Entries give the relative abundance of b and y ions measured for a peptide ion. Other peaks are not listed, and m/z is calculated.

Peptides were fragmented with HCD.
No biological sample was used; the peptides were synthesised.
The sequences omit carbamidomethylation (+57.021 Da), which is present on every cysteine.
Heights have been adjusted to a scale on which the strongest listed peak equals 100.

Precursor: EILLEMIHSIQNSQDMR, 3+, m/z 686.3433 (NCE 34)
<pre>
	175.119 -- 16 y1
	243.134 -- 70 b2
	275.126 -- 1 y4^2
	306.159 -- 81 y2
	356.218 -- 30 b3
	421.186 -- 5 y3
	549.245 -- 9 y4
	608.280 -- 48 y10^2
	636.277 -- 15 y5
	664.822 -- 13 y11^2
	730.343 -- 10 y12^2
	750.320 -- 30 y6
	794.864 -- 25 y13^2
	851.406 -- 23 y14^2
	878.378 -- 41 y7
	907.948 -- 20 y15^2
	991.463 -- 35 y8
	1066.560 -- 3 b9
	1078.495 -- 100 y9
	1215.553 -- 62 y10
	1328.638 -- 9 y11
	1459.678 -- 4 y12
	1588.721 -- 3 y13
</pre>

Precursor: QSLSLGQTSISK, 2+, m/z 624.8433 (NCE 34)
<pre>
	147.113 -- 100 y1
	216.098 -- 41 b2
	234.145 -- 9 y2
	347.229 -- 12 y3
	434.261 -- 15 y4
	535.309 -- 10 y5
	586.320 -- 43 b6
</pre>

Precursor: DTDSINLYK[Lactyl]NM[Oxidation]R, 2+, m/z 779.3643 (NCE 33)
<pre>
	175.119 -- 27 y1
	217.082 -- 53 b2
	322.154 -- 9 y2
	332.109 -- 27 b3
	419.141 -- 50 b4
	436.197 -- 39 y3
	532.225 -- 6 b5
	570.298 -- 1 y8^2
	636.313 -- 47 y4
	646.268 -- 6 b6
	759.352 -- 11 b7
	799.377 -- 84 y5
	912.461 -- 38 y6
	1026.504 -- 100 y7
	1122.531 -- 3 b9
	1139.588 -- 15 y8
	1226.620 -- 11 y9
	1341.647 -- 5 y10
</pre>

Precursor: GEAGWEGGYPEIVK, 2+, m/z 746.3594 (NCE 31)
<pre>
	147.113 -- 39 y1
	187.071 -- 83 b2
	246.181 -- 17 y2
	258.108 -- 30 b3
	315.130 -- 57 b4
	359.265 -- 12 y3
	488.308 -- 2 y4
	496.258 -- 4 y9^2
	501.209 -- 24 b5
	585.361 -- 71 y5
	630.252 -- 12 b6
	653.327 -- 13 y12^2
	744.295 -- 2 b8
	748.424 -- 7 y6
	805.445 -- 21 y7
	862.467 -- 100 y8
	907.358 -- 3 b9
	991.509 -- 50 y9
	1004.411 -- 1 b10
	1177.589 -- 14 y10
	1234.610 -- 26 y11
	1246.537 -- 1 b12
	1305.647 -- 5 y12
</pre>

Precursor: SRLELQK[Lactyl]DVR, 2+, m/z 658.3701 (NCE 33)
<pre>
	175.119 -- 25 y1
	244.140 -- 4 b2
	274.187 -- 100 y2
	389.214 -- 2 y3
	486.267 -- 5 b4
	521.780 -- 1 b8^2
	599.351 -- 3 b5
	717.389 -- 4 y5
	727.410 -- 4 b6
	830.473 -- 7 y6
	927.526 -- 2 b7
	959.516 -- 6 y7
	1042.553 -- 85 b8
	1072.600 -- 9 y8
	1141.621 -- 2 b9
</pre>